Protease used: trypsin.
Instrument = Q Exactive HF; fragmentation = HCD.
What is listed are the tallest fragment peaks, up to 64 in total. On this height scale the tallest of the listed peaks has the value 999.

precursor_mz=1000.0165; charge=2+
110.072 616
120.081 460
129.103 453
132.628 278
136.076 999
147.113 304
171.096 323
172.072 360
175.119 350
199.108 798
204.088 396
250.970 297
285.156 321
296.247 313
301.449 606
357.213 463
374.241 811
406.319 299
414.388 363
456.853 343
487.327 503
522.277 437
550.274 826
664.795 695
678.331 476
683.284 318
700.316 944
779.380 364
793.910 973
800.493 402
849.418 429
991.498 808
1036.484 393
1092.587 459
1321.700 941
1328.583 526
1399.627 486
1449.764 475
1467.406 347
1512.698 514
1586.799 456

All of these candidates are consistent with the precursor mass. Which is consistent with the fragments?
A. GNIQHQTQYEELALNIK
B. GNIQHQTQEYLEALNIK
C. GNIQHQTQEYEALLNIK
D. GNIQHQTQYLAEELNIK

GNIQHQTQEYEALLNIK, option C. b and y ions matched to peaks: 17 for A, 16 for B, 20 for C and 14 for D.

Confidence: confident
Peak identities:
* 136.076 = immonium Y
* 793.910 = y13 2+
* 700.316 = b12 2+
* 1321.700 = y11
* 550.274 = b5
* 374.241 = y3
* 991.498 = precursor-NH3 2+
* 664.795 = b11 2+
* 110.072 = immonium H
* 1328.583 = b11
* 1512.698 = b13
* 487.327 = y4
* 1399.627 = b12
* 678.331 = b6
* 1449.764 = y12
* 357.213 = y3-NH3
* 1092.587 = y9
* 1586.799 = y13
* 129.103 = y1-H2O
* 522.277 = a5
* 849.418 = y14-NH3 2+
* 800.493 = y7
* 1036.484 = b9
* 779.380 = b7
* 172.072 = b2
* 285.156 = b3
* 147.113 = y1